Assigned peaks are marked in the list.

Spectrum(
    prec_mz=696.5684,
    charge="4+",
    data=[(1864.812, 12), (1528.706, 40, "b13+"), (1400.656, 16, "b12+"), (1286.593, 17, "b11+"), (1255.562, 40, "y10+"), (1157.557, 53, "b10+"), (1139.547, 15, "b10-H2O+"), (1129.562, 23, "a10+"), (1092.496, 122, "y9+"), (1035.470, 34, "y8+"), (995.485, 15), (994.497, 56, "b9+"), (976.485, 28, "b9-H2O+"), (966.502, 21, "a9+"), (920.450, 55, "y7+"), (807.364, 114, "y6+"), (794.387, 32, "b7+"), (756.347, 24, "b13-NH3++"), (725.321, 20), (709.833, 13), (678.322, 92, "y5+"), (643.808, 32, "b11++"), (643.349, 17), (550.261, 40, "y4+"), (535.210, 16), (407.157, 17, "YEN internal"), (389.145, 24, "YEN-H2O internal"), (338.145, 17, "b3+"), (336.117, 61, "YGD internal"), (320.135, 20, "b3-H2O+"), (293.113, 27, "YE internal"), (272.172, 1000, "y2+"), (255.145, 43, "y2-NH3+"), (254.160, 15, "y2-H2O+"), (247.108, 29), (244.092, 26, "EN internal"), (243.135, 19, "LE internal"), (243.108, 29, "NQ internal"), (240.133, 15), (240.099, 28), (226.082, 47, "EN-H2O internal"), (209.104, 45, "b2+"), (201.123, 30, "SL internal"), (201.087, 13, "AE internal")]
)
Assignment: HAEKQAESLYENQYGDLEQYDPR (99%)
Modified residues: none | Molecular formula: C120H175N33O44 | Precursor mass error: -0.9 ppm | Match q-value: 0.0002 | Species: Verticillium dahliae | Observed mass: 2782.244 Da | Residues the ladder does not order: H1-A2, K4-E7, S8-L9, Y20-D21, P22-R23

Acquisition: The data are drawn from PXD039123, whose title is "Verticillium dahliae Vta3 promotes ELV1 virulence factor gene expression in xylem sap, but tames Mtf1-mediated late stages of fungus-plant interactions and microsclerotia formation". Source organism: Verticillium dahliae JR2. Sample conditions: strain: JR2; material: mycelium; medium: potato dextrose medium; time: 5 days growth; extract: GFP-Trap pull-down eluate. Enzyme used for proteolysis: trypsin. The instrument in this experiment was Q Exactive HF. Peaks come from MaxQuant's processed lists, in which most multiply charged fragments are given as 1+.